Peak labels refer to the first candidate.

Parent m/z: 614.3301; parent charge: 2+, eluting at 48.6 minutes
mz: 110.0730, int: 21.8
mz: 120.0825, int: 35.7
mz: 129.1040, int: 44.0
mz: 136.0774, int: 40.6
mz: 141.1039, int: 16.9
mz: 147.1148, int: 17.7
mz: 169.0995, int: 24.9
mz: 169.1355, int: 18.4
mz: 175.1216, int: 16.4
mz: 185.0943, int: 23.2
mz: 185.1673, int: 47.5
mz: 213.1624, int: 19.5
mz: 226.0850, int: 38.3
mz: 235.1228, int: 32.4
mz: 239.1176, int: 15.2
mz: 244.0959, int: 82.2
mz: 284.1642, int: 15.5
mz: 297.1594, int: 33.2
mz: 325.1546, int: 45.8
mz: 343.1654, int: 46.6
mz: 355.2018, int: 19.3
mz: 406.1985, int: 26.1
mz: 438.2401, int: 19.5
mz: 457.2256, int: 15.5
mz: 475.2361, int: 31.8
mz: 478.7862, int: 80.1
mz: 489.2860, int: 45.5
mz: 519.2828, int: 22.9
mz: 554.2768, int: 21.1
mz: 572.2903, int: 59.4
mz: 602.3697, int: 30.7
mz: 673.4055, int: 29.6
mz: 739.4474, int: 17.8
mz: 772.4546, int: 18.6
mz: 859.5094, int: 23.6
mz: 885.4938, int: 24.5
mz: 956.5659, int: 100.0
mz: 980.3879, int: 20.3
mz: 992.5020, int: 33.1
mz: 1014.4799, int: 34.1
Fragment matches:
475.2361	y4
572.2903	y5 +P
885.4938	y8 +LVT
244.0959	b2 +EN
343.1654	b3 +V
457.2256	y4-H2O
554.2768	y5-H2O
226.0850	b2-H2O
325.1546	b3-H2O
438.2401	b4-H2O
110.0730	imm H
120.0825	imm F
Leading candidate: ENVLVTPHTAF
Probability correct: 90%
PTMs: none | Precursor error: +13.1 ppm | Backbone bonds with an ion: 4 of 10 | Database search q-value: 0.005

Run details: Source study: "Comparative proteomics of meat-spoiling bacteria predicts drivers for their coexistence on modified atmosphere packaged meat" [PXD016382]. The sample: material: bacterial cells; medium: meat simulation medium; time: exponential growth phase. Proteins were subjected to digestion with trypsin. Spectra were recorded on Q Exactive HF-X using HCD fragmentation.